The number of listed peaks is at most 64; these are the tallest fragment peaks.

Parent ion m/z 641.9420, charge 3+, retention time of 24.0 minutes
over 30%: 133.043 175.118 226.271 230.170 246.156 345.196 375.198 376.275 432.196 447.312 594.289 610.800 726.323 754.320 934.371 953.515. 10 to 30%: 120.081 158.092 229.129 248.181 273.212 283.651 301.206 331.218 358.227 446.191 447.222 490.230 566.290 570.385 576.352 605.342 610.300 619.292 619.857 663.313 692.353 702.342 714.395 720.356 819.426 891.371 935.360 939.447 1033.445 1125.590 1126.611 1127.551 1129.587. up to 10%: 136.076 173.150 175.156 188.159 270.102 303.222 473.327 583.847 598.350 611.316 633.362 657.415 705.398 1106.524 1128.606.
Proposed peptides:
* (+229.16)-C(+57.02)GFC(+57.02)HVGEEEN(+0.98)EAR, 0.99
Formula: C75[13C]4H119N22[15N]O29S2; Calculated monoisotopic mass: 1922.8090 Da; Error: -2.5 ppm; Explained intensity: 48%; Bond coverage: 9 of 13; Organism: Homo sapiens; Observed mass: 1922.804 Da; Order taken from the database: C1-G2, G7-E10
Ions assigned:
immonium F: 120.081
immonium C(cam): 133.043
y1-NH3: 158.092
y1: 175.118
y2-NH3: 229.129
intact tag: 230.170
y2: 246.156
y3: 375.198
b5++: 446.191
b2: 447.222
y4: 490.230
a3: 566.290
b3: 594.289
a4: 726.323
b4: 754.320
b5: 891.371
y8: 934.371
y9: 1033.445

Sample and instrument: The sample originates from Homo sapiens. Sample details: strain: SaOS-2; material: osteosarcoma cells; tmt mix: MST4 overexpression and empty vector control, three replicates each. The protease used was trypsin. How were the spectra acquired? On Orbitrap Fusion, using HCD.